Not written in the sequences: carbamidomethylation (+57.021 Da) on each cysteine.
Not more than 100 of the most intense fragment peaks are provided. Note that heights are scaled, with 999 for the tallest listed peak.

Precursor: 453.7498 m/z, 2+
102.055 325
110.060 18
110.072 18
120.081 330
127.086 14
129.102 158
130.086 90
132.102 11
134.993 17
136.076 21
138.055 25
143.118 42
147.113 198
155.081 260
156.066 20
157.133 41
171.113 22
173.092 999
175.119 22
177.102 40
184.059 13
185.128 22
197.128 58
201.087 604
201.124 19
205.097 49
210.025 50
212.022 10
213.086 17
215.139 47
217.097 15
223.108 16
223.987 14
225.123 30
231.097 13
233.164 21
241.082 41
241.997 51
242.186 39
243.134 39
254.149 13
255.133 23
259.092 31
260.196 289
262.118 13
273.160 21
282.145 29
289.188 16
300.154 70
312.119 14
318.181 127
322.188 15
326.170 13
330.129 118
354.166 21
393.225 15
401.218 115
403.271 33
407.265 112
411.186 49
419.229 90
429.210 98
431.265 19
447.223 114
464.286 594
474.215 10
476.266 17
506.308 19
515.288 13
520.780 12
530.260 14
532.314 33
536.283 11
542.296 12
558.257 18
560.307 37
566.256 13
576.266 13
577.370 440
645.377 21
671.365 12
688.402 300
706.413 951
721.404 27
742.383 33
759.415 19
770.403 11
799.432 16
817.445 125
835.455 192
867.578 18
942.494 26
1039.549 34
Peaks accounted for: {"y1 +K": 147.113, "y2 +L": 260.196, "y3 +F": 407.265, "y4 +G": 464.286, "y5 +I": 577.370, "y5 2+": 289.188, "y6 +E": 706.413, "y7 +E": 835.455, "b2 +AE": 201.087, "b3 +E": 330.129, "y1-H2O": 129.102, "y1-NH3": 130.086, "y2-H2O": 242.186, "y6-H2O": 688.402, "y7-H2O": 817.445, "b3-H2O": 312.119, "b7-H2O": 742.383, "a2": 173.092, "internal-IG-CO": 143.118, "internal-IG": 171.113, "internal-GF-CO": 177.102, "internal-GF": 205.097, "internal-EI-CO": 215.139, "internal-EI-H2O": 225.123, "internal-EE-CO": 231.097, "internal-EE-H2O": 241.082, "internal-EI": 243.134, "internal-EE": 259.092, "internal-EIG-H2O": 282.145, "internal-EIG": 300.154, "internal-IGF": 318.181, "internal-IGFL": 431.265, "internal-EIGF": 447.223, "imm(E)": 102.055, "imm(F)": 120.081}
Candidate sequences:
1. AEEIGFLK (confidence 0.99)
PTMs: none
Precursor mass error: -0.9 ppm
Explained intensity: 80%
Bond coverage: 7 of 7
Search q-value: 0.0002
Protein's organism: Acanthamoeba castellanii
Neutral mass: 905.485 Da
Residues the ladder does not order: none

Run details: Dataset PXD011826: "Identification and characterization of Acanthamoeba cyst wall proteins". Source species: Acanthamoeba castellanii str. Neff. Sample conditions: strain: Neff; material: purified mature cyst walls. Cleavage enzyme: trypsin.